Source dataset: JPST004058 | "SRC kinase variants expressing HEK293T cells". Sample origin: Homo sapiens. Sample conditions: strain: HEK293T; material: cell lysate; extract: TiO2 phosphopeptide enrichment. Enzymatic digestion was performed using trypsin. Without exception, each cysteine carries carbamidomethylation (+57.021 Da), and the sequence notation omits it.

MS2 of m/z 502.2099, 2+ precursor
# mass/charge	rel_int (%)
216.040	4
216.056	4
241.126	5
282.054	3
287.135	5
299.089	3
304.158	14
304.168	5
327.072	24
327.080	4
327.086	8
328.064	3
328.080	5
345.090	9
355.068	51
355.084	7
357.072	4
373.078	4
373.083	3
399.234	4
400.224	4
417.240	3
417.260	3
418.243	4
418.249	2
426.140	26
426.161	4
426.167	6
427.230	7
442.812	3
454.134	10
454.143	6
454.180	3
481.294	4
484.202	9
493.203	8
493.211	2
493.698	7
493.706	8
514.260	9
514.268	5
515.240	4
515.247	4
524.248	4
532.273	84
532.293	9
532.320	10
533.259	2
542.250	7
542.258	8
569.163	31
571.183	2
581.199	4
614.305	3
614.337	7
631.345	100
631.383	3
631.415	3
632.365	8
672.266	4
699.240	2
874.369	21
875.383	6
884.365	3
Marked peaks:
y2 +ER	304.158
y3 +L	417.240
y4 +D	532.273
y5 +V	631.345
y6 +Y(ph)	874.369
b2 +EY(ph)	373.078
y2-NH3	287.135
y3-H2O	399.234
y3-NH3	400.224
y4-H2O	514.260
y4-NH3	515.247
y5-NH3	614.305
b2-H2O	355.068
b3-H2O	454.134
b4-H2O	569.163
a2	345.090
prec-H2O^2	493.203
prec-NH3^2	493.698
imm Y(ph)	216.040
prec-H2O^2+i	493.706
Likeliest peptide: EY(ph)VDLER
Confidence: firm, 99%
Lower-ranked matches: nothing close
PTMs: phosphorylation on Y2; Molecular formula: C40H63N10O18P; Precursor error: -0.7 ppm; Matched intensity: 61%; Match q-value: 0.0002; Taxon: Homo sapiens; Precursor neutral mass: 1002.405 Da